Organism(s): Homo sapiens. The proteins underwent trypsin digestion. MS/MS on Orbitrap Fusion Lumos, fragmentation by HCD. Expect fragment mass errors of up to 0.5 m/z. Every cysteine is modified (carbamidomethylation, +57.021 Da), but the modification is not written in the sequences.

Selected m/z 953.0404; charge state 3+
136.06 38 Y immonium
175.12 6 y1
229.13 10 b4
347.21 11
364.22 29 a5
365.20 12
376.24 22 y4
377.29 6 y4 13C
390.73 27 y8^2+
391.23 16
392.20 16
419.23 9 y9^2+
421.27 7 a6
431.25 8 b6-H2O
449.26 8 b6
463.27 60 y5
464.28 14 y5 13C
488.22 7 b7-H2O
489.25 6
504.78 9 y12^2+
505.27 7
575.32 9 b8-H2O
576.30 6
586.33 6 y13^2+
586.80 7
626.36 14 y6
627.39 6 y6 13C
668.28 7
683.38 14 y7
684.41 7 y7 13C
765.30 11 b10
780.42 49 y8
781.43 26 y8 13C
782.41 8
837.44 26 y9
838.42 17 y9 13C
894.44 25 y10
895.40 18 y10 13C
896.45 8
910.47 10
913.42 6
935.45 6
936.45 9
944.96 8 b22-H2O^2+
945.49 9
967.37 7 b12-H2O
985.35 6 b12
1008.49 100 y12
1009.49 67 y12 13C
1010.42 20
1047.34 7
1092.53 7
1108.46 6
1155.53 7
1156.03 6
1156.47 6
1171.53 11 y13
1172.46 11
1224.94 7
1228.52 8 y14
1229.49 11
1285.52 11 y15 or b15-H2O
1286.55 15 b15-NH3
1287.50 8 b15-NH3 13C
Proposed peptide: GGGGYGGSGDGYNGFGN[Ammonia-loss]DGGYGGGGPGYSGGSR (confidence 0.45) or GGGGYGGSGDGYN[Ammonia-loss]GFGNDGGYGGGGPGYSGGSR (confidence 0.25)
Measured neutral mass: 2856.099 Da